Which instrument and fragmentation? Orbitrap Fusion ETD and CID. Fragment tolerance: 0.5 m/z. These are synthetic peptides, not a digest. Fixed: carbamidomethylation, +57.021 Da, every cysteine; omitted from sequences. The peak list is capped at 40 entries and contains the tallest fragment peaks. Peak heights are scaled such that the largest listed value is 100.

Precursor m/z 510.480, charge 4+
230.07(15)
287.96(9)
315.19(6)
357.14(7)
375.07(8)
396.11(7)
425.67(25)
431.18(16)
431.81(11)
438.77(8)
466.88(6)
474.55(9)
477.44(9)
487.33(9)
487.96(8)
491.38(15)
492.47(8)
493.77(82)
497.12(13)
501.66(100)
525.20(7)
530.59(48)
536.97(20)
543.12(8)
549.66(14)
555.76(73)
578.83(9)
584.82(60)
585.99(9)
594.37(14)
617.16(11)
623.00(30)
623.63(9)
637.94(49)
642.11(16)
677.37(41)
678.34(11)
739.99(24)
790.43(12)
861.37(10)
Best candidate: N[Deamidated]GDSGEGFSQGSHLQPHQR
Chance of being right: 90%
Mods: deamidation on N1
Chemical formula: C83H123N29O32
Monoisotopic mass: 2037.8889 Da
Bonds covered: 12 of 18
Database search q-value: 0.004
What each peak is: 287.96: b3, 375.07: b4, 431.81: b5, 474.55: y12^3+, 493.77: y13^3+, 501.66: y8^2+, 530.59: y9^2+, 536.97: y4, 543.12: b6-H2O, 555.76: y15^3+, 594.37: y10^2+, 623.00: y17^3+, 637.94: y11^2+, 642.11: y18^3+, 739.99: y13^2+